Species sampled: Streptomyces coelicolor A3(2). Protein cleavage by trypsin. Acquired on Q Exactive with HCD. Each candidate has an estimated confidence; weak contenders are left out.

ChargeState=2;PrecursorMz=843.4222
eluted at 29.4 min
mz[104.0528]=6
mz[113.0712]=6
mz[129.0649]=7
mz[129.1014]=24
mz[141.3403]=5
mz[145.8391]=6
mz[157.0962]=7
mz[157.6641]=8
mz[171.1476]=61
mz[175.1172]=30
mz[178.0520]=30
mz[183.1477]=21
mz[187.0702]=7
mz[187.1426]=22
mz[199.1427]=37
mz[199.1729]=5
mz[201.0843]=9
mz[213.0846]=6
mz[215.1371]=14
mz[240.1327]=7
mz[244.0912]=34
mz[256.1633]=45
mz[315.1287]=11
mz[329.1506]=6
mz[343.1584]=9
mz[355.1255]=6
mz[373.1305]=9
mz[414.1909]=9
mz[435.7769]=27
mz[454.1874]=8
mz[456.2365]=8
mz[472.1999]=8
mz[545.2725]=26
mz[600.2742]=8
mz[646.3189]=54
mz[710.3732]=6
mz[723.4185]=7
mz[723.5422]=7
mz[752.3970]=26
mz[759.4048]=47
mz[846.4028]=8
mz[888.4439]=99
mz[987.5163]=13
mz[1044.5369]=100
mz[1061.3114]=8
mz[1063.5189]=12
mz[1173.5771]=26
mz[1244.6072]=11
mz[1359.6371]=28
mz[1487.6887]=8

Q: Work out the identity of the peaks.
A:
129.0649: int. GA
129.1014: int. VG-CO
157.0962: int. VG
171.1476: a2
175.1172: y1
187.0702: int. AD
187.1426: int. IT-CO
199.1427: b2
201.0843: int. AE
215.1371: int. IT
244.0912: int. GAD
256.1633: b3
315.1287: int. GADA
329.1506: y3-NH3
343.1584: int. VGAD
373.1305: int. DAEG
545.2725: y5
646.3189: y6
759.4048: y7
888.4439: y8
987.5163: y9
1044.5369: y10
1173.5771: y11
1244.6072: y12
1359.6371: y13
1487.6887: y15

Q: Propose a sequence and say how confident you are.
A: VVGADAEGVEITAQNGR
Assignment confidence: 0.99

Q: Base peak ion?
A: mz=1044.5369; ion=y10; description=the last 10 residues (GVEITAQNGR), charge 1+

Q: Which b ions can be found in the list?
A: b2 and b3.

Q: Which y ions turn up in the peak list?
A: y1, y5, y6, y7, y8, y9, y10, y11, y12, y13 and y15.

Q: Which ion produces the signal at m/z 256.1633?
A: It is b3 at m/z 256.1633: the first 3 residues (VVG), charge 1+.